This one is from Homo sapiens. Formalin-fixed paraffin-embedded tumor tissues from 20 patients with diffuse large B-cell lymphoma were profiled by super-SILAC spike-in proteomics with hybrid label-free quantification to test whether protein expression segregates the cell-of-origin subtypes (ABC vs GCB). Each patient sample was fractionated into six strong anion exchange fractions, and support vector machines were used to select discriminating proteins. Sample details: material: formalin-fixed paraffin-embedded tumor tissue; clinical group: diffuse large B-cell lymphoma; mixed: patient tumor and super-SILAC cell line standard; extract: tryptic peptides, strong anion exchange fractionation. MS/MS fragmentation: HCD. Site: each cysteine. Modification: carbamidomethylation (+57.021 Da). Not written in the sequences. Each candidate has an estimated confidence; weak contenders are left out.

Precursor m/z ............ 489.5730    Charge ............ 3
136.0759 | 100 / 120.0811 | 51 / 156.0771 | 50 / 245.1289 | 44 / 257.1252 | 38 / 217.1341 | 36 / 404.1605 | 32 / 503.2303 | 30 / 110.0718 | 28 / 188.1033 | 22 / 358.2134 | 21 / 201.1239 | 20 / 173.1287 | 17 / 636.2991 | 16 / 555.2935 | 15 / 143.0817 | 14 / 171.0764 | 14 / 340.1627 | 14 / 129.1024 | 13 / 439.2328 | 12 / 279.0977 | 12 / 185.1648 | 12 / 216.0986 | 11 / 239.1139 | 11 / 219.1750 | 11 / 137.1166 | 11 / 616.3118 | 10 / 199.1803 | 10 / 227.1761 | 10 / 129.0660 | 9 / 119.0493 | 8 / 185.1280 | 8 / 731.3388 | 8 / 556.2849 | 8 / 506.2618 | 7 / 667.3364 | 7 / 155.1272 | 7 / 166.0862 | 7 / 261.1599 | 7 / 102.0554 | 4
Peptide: NTPFLYDLVM(+15.99)TH
Match probability: 0.99
Other candidates: n/a
Modified residues: oxidation on M10
Chemical formula: C67H99N15O20S
Backbone bonds with an ion: 7 of 11
Order not shown by the fragments: N1-T2, P3-Y6
Ion assignments: Imm-Y = 136.08 | Imm-F = 120.08 | y_1 = 156.08 | internal PF = 245.13 | y_2 = 257.13 | internal PF-CO = 217.13 | y_3 = 404.16 | y_4 = 503.23 | Imm-H = 110.07 | a_2 = 188.10 | internal PFL = 358.21 | internal PFLYD = 636.30 | b_5-H2O = 555.29 | y_3-CH4SO = 340.16 | y_4-CH4SO = 439.23 | internal YD = 279.10 | b_2 = 216.10 | y_2-H2O = 239.11 | y_5 = 616.31 | y_2++ = 129.07 | y_6 = 731.34 | internal FL = 261.16